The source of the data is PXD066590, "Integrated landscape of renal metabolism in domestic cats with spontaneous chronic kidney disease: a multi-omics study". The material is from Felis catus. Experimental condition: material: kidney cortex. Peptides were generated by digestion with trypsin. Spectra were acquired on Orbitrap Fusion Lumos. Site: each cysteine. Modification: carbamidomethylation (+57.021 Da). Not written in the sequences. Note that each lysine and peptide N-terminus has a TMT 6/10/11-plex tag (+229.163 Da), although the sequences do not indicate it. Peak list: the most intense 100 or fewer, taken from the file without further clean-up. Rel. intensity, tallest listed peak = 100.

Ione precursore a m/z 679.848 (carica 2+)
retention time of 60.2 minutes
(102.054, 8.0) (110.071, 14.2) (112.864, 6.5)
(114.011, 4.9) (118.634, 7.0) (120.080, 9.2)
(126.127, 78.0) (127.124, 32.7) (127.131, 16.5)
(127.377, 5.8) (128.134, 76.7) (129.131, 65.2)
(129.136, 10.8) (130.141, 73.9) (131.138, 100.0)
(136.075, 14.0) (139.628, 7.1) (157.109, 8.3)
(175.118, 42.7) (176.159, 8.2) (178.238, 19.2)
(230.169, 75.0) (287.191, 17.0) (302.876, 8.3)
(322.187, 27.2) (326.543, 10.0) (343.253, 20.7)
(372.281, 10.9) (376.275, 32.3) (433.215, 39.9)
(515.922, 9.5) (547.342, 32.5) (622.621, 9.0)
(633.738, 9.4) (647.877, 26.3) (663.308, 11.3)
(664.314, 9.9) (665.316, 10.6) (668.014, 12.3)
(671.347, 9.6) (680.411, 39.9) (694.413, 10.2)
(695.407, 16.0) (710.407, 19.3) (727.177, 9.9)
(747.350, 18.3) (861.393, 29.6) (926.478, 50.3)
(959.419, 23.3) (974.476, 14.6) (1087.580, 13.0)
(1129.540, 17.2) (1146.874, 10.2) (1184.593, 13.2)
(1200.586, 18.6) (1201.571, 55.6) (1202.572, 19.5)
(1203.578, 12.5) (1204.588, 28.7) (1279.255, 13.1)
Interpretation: GLFYTDSNGR
Probability: 99%
Elemental formula: C57[13C]4H92N15[15N]O19; Calculated mass: 1357.6829 Da; Explained intensity: 56%; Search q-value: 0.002; Source protein: Lysosomal alpha-mannosidase (MAN2B1, O46432); Protein's organism: Felis catus; Precursor neutral mass: 1357.681 Da
Assignments: y1 +R (175.12), y4 +SNG (433.22), y8 (959.42), b1 +G (287.19), b3 +LF (547.34), b4 +Y (710.41), b6 +TD (926.48), y1-H2O (157.11), a2 (372.28), imm F (120.08), imm Y (136.08), tag ion (230.17), tag reporter (126.13), tag reporter (127.12), tag reporter (127.13), tag reporter (128.13), tag reporter (129.13), tag reporter (129.14), tag reporter (130.14), tag reporter (131.14)